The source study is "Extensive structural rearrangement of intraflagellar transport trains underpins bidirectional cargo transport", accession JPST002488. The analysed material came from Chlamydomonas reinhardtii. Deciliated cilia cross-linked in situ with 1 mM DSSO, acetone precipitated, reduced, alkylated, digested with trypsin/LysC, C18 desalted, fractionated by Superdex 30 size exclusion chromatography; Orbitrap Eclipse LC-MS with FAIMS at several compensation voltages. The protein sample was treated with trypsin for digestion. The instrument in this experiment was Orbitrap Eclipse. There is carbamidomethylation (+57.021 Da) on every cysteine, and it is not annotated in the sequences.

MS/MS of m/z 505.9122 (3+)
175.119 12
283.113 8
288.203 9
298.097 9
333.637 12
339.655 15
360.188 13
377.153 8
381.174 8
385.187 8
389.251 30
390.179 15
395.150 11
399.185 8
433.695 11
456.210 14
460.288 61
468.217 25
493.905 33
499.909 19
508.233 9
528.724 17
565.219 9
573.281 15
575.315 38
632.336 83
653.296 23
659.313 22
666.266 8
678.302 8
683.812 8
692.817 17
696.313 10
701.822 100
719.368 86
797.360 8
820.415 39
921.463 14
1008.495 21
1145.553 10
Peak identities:
| m/z | ion |
|---|---|
| 175.119 | y1 |
| 288.203 | y2 |
| 389.251 | y3 |
| 460.288 | y4 |
| 575.315 | y5 |
| 632.336 | y6 |
| 719.368 | y7 |
| 360.188 | y7^2 |
| 820.415 | y8 |
| 921.463 | y9 |
| 1008.495 | y10 |
| 1145.553 | y11 |
| 573.281 | y11^2 |
| 653.296 | y12^2 |
| 701.822 | y13^2 |
| 468.217 | y13^3 |
| 508.233 | b4 |
| 696.313 | b6 |
| 797.360 | b7 |
| 399.185 | b7^2 |
| 528.724 | b10^2 |
| 692.817 | y13-H2O^2 |
| 678.302 | b6-H2O |
| 339.655 | b6-H2O^2 |
| 390.179 | b7-H2O^2 |
| 433.695 | b8-H2O^2 |
| 499.909 | prec-H2O^3 |
| 298.097 | int. CH |
| 395.150 | int. PCH |
Best candidate: LPCHSTTSGDATLR, 0.99
Modifications: only the fixed ones
Bond coverage: 13 of 13
Protein: Flagellar associated protein (CHLRE_03g199500v5, A0A2K3DZI2)
Location: 390-403